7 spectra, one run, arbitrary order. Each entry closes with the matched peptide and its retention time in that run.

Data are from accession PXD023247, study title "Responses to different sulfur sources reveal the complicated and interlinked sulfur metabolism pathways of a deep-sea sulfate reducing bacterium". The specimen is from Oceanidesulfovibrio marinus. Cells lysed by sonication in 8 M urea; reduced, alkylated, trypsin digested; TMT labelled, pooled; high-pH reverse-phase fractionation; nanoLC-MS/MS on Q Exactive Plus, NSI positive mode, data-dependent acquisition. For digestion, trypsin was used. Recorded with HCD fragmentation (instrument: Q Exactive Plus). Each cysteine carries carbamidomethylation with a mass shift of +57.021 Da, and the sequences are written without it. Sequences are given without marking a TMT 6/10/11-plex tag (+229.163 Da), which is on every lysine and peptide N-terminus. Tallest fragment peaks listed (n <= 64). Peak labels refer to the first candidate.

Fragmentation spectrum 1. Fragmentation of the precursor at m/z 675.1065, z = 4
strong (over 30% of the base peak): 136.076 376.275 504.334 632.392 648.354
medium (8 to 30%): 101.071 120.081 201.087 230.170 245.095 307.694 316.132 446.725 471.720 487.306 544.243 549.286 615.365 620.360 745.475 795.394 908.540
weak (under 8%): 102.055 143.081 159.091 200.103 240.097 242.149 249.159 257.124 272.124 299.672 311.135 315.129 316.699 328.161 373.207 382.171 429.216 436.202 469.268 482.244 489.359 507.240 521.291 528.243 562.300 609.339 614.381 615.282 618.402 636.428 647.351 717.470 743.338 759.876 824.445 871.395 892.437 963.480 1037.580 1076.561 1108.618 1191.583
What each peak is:
376.28,y1
504.33,y2
632.39,y3
316.70,y3++
745.48,y4
908.54,y5
1037.58,y6
1108.62,y7
549.29,b3
648.35,b4
892.44,b6
963.48,b7
1076.56,b8
1191.58,b9
487.31,y2-NH3
614.38,y3-H2O
615.37,y3-NH3
521.29,a3
620.36,a4
143.08,internal AA
200.10,internal AQ
201.09,internal AE
242.15,internal IQ
245.10,internal PM(+15.99)
257.12,internal QQ
272.12,internal AAE
315.13,internal DAQ
316.13,internal PM(+15.99)A
328.16,internal AQQ
429.22,internal PM(+15.99)AL
544.24,internal PM(+15.99)ALD
615.28,internal PM(+15.99)ALDA
101.07,immonium Q
102.06,immonium E
120.08,immonium F
136.08,immonium Y
230.17,intact tag
Proposed peptides:
  DGFVPM(+15.99)ALDAQQAAEYIQQK (confidence 0.99)
RT: 48.6 min

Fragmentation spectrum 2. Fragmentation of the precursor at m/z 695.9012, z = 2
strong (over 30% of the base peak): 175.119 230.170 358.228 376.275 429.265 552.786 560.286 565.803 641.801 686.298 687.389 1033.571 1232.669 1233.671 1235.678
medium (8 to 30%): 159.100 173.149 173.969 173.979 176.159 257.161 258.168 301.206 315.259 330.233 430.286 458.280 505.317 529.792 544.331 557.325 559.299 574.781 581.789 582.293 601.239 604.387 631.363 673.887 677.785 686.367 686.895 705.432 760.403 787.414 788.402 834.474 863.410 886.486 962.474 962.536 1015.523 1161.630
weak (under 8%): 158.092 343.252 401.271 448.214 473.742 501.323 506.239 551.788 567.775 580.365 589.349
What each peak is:
376.28,y1
505.32,y2
604.39,y3
705.43,y4
834.47,y5
962.54,y6
1033.57,y7
358.23,b1
429.27,b2
557.33,b3
686.37,b4
787.41,b5
886.49,b6
1015.52,b7
330.23,a1
401.27,a2
686.90,parent-H2O++
687.39,parent-NH3++
230.17,intact tag
Proposed peptides:
  QAQETVEK (confidence 0.99)
RT: 14.0 min

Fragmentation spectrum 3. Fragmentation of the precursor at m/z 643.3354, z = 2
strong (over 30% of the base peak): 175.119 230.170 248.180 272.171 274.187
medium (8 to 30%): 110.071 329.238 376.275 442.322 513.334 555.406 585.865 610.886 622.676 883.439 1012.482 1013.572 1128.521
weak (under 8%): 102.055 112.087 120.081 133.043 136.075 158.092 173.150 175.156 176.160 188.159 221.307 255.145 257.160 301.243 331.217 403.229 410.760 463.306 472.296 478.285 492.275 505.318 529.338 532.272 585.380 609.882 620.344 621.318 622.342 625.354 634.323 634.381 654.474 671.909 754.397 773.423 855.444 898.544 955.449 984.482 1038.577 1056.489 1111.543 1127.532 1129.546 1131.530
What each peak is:
175.12,y1
274.19,y2
403.23,y3
532.27,y4
955.45,y7
331.22,b1
478.29,b2
625.35,b3
754.40,b4
883.44,b5
1012.48,b6
1111.54,b7
158.09,y1-NH3
257.16,y2-NH3
855.44,a5
984.48,a6
634.32,parent-H2O++
102.06,immonium E
112.09,immonium R-NH3
120.08,immonium F
230.17,intact tag
Proposed peptides:
  TFFEEEVR (confidence 0.99)
RT: 33.7 min

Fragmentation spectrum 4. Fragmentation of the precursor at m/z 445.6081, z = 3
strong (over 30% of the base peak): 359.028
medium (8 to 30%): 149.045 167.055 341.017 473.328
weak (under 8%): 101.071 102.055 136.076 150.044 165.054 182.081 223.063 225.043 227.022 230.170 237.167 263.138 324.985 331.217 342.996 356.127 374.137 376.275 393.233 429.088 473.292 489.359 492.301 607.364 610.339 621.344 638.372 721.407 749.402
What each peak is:
376.28,y1
473.33,y2
237.17,y2++
393.23,b1
492.30,b2
621.34,b3
749.40,b4
721.41,a4
101.07,immonium Q
102.06,immonium E
136.08,immonium Y
230.17,intact tag
Proposed peptides:
  YVEQLPK (confidence 0.99)
RT: 30.6 min

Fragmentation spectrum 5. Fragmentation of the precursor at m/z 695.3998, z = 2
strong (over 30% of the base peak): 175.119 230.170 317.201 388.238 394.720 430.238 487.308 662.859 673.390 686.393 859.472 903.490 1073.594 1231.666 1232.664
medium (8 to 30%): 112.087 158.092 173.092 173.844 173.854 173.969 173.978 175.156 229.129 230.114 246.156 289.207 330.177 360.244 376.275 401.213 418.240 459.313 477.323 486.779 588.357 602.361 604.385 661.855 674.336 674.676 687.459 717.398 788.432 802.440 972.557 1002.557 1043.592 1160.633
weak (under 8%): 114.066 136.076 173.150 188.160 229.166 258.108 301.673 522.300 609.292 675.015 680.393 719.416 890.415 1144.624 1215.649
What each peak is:
175.12,y1
246.16,y2
418.24,y4
602.36,y6
802.44,y8
903.49,y9
1002.56,y10
1073.59,y11
317.20,b1
388.24,b2
487.31,b3
588.36,b4
717.40,b5
788.43,b6
859.47,b7
972.56,b8
1043.59,b9
158.09,y1-NH3
229.13,y2-NH3
330.18,y3-NH3
401.21,y4-NH3
289.21,a1
360.24,a2
459.31,a3
686.39,parent-H2O++
173.09,internal AT
112.09,immonium R-NH3
230.17,intact tag
Proposed peptides:
  SAVTEAAIATAR (confidence 0.99)
RT: 24.5 min

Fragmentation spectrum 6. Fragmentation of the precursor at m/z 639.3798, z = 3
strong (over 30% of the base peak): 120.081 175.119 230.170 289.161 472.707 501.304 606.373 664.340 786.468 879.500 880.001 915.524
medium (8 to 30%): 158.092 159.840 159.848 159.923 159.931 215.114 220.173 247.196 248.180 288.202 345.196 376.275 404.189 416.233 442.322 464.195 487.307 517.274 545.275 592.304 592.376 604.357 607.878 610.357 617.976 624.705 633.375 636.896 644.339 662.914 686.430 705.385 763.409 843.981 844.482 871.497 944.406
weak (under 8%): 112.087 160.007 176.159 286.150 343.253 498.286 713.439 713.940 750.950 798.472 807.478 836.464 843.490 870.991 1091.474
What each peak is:
175.12,y1
592.30,y6
705.39,y7
915.52,y9
636.90,y10++
686.43,y11++
750.95,y12++
786.47,y13++
345.20,b1
416.23,b2
545.28,b3
644.34,b4
501.30,b5++
606.37,b7++
662.91,b8++
713.44,b9++
807.48,b11++
158.09,y1-NH3
215.11,y2-NH3
286.15,y3-NH3
798.47,b11-H2O++
633.38,parent-H2O+++
112.09,immonium R-NH3
230.17,intact tag
713.94,b9++ iso1
Proposed peptides:
  DAEVKPIITTSAGR (confidence 0.99)
RT: 28.3 min

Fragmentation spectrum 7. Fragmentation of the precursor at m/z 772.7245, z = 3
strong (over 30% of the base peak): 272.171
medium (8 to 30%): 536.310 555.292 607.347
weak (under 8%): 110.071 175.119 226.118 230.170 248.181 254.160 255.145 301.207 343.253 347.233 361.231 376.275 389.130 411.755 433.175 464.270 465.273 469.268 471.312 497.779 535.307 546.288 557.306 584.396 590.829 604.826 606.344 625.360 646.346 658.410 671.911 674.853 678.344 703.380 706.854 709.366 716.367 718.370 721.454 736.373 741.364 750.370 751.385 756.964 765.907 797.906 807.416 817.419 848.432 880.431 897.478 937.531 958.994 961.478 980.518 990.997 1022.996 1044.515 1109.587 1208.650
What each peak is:
175.12,y1
272.17,y2
557.31,y5
817.42,y7
961.48,y9
343.25,b1
471.31,b2
584.40,b3
721.45,b4
361.23,b4++
411.76,b5++
937.53,b6
469.27,b6++
497.78,b7++
1109.59,b8
555.29,b8++
1208.65,b9
604.83,b9++
678.34,b10++
706.85,b11++
750.37,b12++
880.43,b14++
1023.00,b17++
254.16,y2-H2O
255.15,y2-NH3
897.48,y9-CH4SO
1044.52,y10-CH4SO
546.29,b8-H2O++
741.36,b12-H2O++
797.91,b13-H2O++
751.39,parent-CH4SO+++
389.13,internal TDGD
433.18,internal M(+15.99)AVD
110.07,immonium H
230.17,intact tag
Proposed peptides:
  IQLHTDGDVM(+15.99)GSLM(+15.99)AVDPR (confidence 0.99)
RT: 33.6 min